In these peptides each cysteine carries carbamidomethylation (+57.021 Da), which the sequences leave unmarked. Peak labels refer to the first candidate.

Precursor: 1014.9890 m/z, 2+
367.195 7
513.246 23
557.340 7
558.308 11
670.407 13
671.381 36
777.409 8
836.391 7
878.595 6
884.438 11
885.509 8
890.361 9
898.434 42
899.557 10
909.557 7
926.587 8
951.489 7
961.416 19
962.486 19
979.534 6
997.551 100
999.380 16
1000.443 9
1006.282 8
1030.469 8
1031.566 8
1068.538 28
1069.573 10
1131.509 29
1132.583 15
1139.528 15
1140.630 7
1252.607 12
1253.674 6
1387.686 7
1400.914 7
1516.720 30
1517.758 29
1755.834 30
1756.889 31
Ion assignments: {"898.434": "y10", "1068.538": "y12 +GL", "1387.686": "b14", "1516.720": "b15 +E", "1755.834": "b18 +PAA"}
Proposed peptide: MQDLSAMLAGLGQAEPAAPAS
Reliability: good
Modifications: none; Monoisotopic mass: 2027.9656 Da; Precursor mass error: -1.1 ppm; Matched intensity: 20%; Cleavages seen: 5 of 20; Precursor neutral mass: 2027.963 Da; Peptide ends: one end was not made by the enzyme

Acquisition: Sample conditions: run type: standard; material: synthetic tryptic peptide pool. Precursors were fragmented using CID; instrument: Orbitrap Fusion ETD. The sample consists of synthetic peptides.